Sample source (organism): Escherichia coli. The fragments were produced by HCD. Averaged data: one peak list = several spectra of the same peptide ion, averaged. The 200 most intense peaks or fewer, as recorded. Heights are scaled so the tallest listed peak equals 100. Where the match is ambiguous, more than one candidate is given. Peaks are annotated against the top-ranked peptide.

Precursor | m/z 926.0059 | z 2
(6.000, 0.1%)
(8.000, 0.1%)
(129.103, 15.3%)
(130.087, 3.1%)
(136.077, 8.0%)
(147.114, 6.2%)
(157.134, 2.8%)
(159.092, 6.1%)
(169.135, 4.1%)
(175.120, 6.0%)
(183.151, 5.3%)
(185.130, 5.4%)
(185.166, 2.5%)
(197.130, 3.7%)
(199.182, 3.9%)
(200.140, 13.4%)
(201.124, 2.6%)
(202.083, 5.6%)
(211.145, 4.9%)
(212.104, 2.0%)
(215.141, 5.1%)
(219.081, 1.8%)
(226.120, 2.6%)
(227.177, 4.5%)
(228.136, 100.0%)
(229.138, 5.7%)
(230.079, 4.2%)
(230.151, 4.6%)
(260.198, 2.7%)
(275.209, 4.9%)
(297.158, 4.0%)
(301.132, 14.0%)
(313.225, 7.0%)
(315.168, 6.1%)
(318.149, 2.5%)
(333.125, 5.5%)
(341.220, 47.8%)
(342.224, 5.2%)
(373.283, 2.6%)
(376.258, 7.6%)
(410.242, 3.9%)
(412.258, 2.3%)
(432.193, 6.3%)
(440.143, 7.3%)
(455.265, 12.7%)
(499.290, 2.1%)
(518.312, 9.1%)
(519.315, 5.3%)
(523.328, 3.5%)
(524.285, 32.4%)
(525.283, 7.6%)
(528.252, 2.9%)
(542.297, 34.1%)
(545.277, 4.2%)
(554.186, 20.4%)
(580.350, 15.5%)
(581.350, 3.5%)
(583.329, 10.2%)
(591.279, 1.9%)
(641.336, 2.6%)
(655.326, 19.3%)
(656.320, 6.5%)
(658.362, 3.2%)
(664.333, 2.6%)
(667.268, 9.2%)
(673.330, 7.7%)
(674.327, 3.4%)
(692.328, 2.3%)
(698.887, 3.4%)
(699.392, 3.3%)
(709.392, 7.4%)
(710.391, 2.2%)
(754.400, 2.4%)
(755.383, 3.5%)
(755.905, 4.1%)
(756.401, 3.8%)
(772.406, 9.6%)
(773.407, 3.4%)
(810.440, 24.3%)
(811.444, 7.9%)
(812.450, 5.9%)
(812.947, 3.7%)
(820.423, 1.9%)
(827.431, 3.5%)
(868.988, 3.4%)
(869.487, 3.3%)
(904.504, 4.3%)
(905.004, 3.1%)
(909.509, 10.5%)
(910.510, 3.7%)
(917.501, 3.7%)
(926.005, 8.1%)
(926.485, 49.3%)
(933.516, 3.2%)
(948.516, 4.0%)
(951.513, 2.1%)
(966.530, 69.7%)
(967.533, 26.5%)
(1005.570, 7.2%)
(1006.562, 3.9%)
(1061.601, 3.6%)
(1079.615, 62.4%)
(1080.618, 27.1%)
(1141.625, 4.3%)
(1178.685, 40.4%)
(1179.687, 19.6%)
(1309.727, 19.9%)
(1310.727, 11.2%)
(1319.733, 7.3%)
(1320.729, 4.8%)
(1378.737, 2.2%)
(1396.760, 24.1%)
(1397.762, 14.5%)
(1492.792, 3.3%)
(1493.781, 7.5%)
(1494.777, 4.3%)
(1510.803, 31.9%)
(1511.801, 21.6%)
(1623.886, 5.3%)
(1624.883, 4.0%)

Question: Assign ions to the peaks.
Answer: y1-H2O (129.103); y1-NH3 (130.087); y1 (147.114); internal-LL-CO (199.182); a2 (200.140); internal-VT (201.124); internal-NS (202.083); internal-SM (219.081); internal-LL (227.177); b2 (228.136); b2 M+1 (229.138); internal-TK (230.151); y2 (275.209); internal-LNS-H2O (297.158); a3 (313.225); internal-LNS (315.168); internal-SMV (318.149); internal-NSM (333.125); b3 (341.220); b3 M+1 (342.224); y3 (376.258); internal-NSMV (432.193); b4 (455.265); y4 (523.328); b5-H2O (524.285); b5-H2O M+1 (525.283); b5 (542.297); y5 (580.350); y5 M+1 (581.350); b6-H2O (655.326); b6-H2O M+1 (656.320); y13^2+ (698.887); y13^2+ M+1 (699.392); y6 (709.392); y6 M+1 (710.391); b7-H2O (754.400); b7-NH3 (755.383); y14^2+ (755.905); y14^2+ M+1 (756.401); b7 (772.406); b7 M+1 (773.407); y7 (810.440); y7 M+1 (811.444); y7 M+2 (812.450); y16^2+ (868.988); y16^2+ M+1 (869.487); y8 (909.509); y8 M+1 (910.510); precursor-NH3^2+ (917.501); precursor^2+ (926.005); y9-H2O (948.516); y9 (966.530); y9 M+1 (967.533); y10-H2O (1061.601); y10 (1079.615); y10 M+1 (1080.618); y11 (1178.685); y11 M+1 (1179.687); y12 (1309.727); y12 M+1 (1310.727); y13-H2O (1378.737); y13 (1396.760); y13 M+1 (1397.762); y14-H2O (1492.792); y14-NH3 (1493.781); y14-NH3 M+1 (1494.777); y14 (1510.803); y14 M+1 (1511.801); y15 (1623.886); y15 M+1 (1624.883)

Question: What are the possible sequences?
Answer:
1) [Carbamyl]-ALLNSMVIGVTEGFTKK (0.99)

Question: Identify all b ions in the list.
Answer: b2, b3, b4, b5 and b7.